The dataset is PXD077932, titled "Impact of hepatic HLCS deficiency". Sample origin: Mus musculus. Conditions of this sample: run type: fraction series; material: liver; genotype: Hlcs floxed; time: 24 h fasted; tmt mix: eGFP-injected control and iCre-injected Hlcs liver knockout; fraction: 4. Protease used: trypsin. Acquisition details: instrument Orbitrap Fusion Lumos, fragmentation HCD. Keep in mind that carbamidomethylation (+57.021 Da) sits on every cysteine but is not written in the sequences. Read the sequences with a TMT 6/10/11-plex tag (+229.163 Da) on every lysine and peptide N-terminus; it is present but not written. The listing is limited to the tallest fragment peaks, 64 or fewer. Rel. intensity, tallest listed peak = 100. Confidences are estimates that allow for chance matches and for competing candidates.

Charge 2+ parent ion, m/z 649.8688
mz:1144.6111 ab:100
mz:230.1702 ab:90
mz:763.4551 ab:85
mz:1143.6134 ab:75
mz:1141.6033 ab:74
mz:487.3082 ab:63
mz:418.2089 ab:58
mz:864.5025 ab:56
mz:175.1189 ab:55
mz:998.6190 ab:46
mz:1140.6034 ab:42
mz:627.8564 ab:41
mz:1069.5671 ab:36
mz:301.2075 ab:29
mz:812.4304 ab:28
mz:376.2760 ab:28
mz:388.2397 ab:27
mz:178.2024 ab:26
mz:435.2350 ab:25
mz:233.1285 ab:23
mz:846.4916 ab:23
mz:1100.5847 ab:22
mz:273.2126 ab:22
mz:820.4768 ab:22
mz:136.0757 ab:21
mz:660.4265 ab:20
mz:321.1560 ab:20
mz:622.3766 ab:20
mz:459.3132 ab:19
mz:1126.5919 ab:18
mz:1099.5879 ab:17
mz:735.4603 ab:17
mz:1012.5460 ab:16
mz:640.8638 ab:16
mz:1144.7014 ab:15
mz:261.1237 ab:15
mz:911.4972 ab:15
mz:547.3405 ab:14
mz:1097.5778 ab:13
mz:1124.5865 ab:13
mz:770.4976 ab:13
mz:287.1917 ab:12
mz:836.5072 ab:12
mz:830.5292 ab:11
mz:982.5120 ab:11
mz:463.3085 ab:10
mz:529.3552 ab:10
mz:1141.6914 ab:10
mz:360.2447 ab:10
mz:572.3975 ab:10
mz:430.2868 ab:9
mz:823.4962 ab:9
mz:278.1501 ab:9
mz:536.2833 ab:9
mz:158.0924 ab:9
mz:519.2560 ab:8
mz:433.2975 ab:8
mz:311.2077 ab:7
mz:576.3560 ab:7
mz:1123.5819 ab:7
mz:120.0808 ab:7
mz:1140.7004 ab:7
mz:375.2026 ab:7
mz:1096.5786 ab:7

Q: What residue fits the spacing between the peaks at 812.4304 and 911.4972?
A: The match is valine (V): gap 99.0668, residue mass 99.0684.

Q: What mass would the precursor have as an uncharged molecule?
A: 1297.723 Da, where the mass equals 2 times (m/z − 1.00728).

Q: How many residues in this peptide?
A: Length: 9 residues.

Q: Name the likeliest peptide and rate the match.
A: GTVYLTPYR
Match probability: 99%
Other contenders: -

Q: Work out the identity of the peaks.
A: 230.1702 -> whole tag; 763.4551 -> b5; 487.3082 -> b3; 418.2089 -> y3-NH3; 864.5025 -> b6; 175.1189 -> y1; 812.4304 -> y6; 388.2397 -> b2; 435.2350 -> y3; 846.4916 -> b6-H2O; 136.0757 -> Imm-Y; 321.1560 -> y2-NH3; 459.3132 -> a3; 735.4603 -> a5; 1012.5460 -> y8; 640.8638 -> precursor-H2O++; 911.4972 -> y7; 287.1917 -> b1; 836.5072 -> a6; 360.2447 -> a2; 536.2833 -> y4; 158.0924 -> y1-NH3; 519.2560 -> y4-NH3
Probable co-eluting peptide: APAGILNGK, 2+, precursor 649.91. Ions: 376.2760 -> y1; 433.2975 -> y2; 547.3405 -> y3; 660.4265 -> y4; 830.5292 -> y6; 998.6190 -> y8